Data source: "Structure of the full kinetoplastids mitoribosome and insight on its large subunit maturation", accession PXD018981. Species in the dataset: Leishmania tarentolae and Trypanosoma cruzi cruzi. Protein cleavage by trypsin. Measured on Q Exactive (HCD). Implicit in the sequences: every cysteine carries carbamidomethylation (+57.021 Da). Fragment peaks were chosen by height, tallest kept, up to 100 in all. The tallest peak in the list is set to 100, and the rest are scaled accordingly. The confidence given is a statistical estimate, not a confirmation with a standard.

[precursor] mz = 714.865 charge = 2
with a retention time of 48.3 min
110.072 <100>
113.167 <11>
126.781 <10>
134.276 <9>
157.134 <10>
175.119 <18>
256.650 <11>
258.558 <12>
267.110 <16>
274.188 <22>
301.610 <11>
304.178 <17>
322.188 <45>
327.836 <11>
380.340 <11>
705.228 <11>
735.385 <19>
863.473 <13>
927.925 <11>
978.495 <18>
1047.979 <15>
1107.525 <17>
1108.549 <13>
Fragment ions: H immonium (110.07); b3 (322.19); y2 (274.19); y6 (735.39); y1 (175.12); y8 (978.50); b3-H2O (304.18); internal HE (267.11); y7 (863.47); a2 (157.13)
Ranked matches:
1) ALHEDKANFEVR, probability 0.99
Modified residues: none
Monoisotopic mass: 1427.7157 Da
From protein: Uncharacterized protein (LtaPh_3431100, A0A640KRZ0)
Position in protein: 814-825
Protein's organism: Leishmania tarentolae
Observed mass: 1427.715 Da